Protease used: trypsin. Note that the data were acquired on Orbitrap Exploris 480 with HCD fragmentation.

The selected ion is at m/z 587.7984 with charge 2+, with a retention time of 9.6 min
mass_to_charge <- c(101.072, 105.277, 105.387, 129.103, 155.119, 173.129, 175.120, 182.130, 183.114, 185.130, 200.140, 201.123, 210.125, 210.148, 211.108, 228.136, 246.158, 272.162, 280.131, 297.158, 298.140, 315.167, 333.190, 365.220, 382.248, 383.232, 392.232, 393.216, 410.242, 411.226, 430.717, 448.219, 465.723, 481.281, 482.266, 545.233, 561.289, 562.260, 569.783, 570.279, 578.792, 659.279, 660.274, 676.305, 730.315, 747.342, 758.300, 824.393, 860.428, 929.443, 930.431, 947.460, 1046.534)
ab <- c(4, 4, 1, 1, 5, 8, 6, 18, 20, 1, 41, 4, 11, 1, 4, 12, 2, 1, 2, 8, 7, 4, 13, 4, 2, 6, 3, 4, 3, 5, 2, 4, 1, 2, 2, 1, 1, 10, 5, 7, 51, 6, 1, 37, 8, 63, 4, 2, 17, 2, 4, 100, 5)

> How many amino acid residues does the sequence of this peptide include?
Length: 11 residues.

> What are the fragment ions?
175.12 = y_1; 246.16 = y_2; 333.19 = y_3; 448.22 = y_4; 562.26 = y_5; 676.31 = y_6; 747.34 = y_7; 860.43 = y_8; 430.72 = y_8++; 947.46 = y_9; 1046.53 = y_10; 228.14 = b_2; 315.17 = b_3; 929.44 = b_9; 545.23 = y_5-NH3; 659.28 = y_6-NH3; 730.32 = y_7-NH3; 930.43 = y_9-NH3; 465.72 = y_9-NH3++; 210.13 = b_2-H2O; 211.11 = b_2-NH3; 297.16 = b_3-H2O; 298.14 = b_3-NH3; 410.24 = b_4-H2O; 411.23 = b_4-NH3; 481.28 = b_5-H2O; 482.27 = b_5-NH3; 824.39 = b_8-H2O; 101.07 = a_1; 200.14 = a_2; 578.79 = parent-H2O++; 173.13 = int. SL-CO; 183.11 = int. SL-H2O; 185.13 = int. LA; 201.12 = int. SL; 272.16 = int. SLA

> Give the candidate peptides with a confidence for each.
#1 QVSLANNDSAR (confidence 99%)

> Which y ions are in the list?
y1, y2, y3, y4, y5, y6, y7, y8, y9 and y10.

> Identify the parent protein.
Phosphoribosylformylglycinamidine synthase (C3Y92_11965, A0A4P6HRH7, Solidesulfovibrio carbinolicus), residues 127 to 137.

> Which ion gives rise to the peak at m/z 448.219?
The signal at m/z 448.219 corresponds to y_4, namely the last 4 residues (DSAR), charge 1+.

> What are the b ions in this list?
b2, b3 and b9.